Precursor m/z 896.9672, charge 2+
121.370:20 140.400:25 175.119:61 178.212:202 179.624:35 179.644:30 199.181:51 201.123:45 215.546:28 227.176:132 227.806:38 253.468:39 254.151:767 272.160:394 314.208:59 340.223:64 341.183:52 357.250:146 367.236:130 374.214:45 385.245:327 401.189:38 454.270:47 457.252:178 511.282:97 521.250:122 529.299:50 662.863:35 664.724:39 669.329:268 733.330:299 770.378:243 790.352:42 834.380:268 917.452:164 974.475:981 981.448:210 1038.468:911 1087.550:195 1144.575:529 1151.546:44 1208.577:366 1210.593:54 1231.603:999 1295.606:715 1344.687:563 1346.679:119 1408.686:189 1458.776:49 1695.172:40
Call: ASIILSGLGFTPDM[+15.9949]QAR, 0.99
PTMs: oxidation on M14 | Monoisotopic mass: 1791.9189 Da | Precursor mass error: +0.5 ppm | Matched intensity: 89% | Bond coverage: 12 of 16 | Protein: ATP-binding cassette sub-family F member 3 (LOC113504503, A0A7E5WR56) | Taxon: Trichoplusia ni
Peaks accounted for: 175.119 is y1, 199.181 is int. II-CO, 201.123 is int. SI, 227.176 is int. II, 254.151 is b3-H2O, 272.160 is b3, 314.208 is int. SII, 357.250 is a4, 367.236 is b4-H2O, 374.214 is y3, 385.245 is b4, 457.252 is y4-CH4SO, 521.250 is y4, 669.329 is y6-CH4SO, 733.330 is y6, 770.378 is y7-CH4SO, 834.380 is y7, 917.452 is y8-CH4SO, 974.475 is y9-CH4SO, 981.448 is y8, 1038.468 is y9, 1087.550 is y10-CH4SO, 1144.575 is y11-CH4SO, 1151.546 is y10, 1208.577 is y11, 1231.603 is y12-CH4SO, 1295.606 is y12, 1344.687 is y13-CH4SO, 1408.686 is y13

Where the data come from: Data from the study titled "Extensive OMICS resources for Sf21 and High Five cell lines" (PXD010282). Species in the dataset: Spodoptera frugiperda and Trichoplusia ni. Sample conditions: strain: High Five; material: cells; extract: tryptic peptides, high pH reversed-phase prefractionated; method: MaxQuant Andromeda peak list, HCD FTMS. Cleaved with trypsin. Where isotope peaks gave a fragment's charge, it was converted to its singly charged m/z.